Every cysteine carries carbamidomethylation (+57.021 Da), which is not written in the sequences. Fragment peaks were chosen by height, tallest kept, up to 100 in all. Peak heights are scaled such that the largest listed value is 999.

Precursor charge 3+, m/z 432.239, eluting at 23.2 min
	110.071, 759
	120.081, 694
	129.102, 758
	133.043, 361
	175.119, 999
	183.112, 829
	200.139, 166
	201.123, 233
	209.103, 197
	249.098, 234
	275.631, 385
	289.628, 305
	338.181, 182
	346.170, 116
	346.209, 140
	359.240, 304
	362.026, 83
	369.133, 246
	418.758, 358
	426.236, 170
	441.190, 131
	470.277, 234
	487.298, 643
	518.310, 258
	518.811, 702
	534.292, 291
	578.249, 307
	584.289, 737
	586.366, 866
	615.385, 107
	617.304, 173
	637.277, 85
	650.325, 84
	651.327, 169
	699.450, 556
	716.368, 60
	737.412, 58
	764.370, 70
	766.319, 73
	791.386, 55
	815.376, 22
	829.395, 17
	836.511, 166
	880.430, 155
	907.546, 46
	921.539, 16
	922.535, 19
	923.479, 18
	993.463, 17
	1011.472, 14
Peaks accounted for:
| m/z | ion |
|---|---|
| 175.119 | y1 +R |
| 359.240 | y3 +AI |
| 487.298 | y4 +Q |
| 586.366 | y5 +V |
| 699.450 | y6 +I |
| 836.511 | y7 +H |
| 418.758 | y7 2+ |
| 907.546 | y8 +A |
| 534.292 | y9 2+ +C |
| 441.190 | b4-H2O |
| 578.249 | b5-H2O |
| 289.628 | b5-H2O 2+ |
| 346.170 | b6-H2O 2+ |
| 791.386 | b7-NH3 |
| 200.139 | a2 |
| 426.236 | precursor-H2O 3+ |
| 209.103 | internal AH |
| 369.133 | internal CAH |
| 110.071 | imm H |
| 133.043 | imm C(cam) |
Best hit: QVCAHIVQAIR (confident, 99%)
Mods: only the fixed ones
Elemental formula: C55H95N19O15S
Matched intensity: 52%
Protein: E3 ubiquitin-protein ligase MYCBP2 (MYCBP2, O75592)

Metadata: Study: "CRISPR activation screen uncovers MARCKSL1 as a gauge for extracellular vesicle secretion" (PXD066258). In terms of species, the sample is from Homo sapiens. For digestion, trypsin was used. Precursors were fragmented using HCD.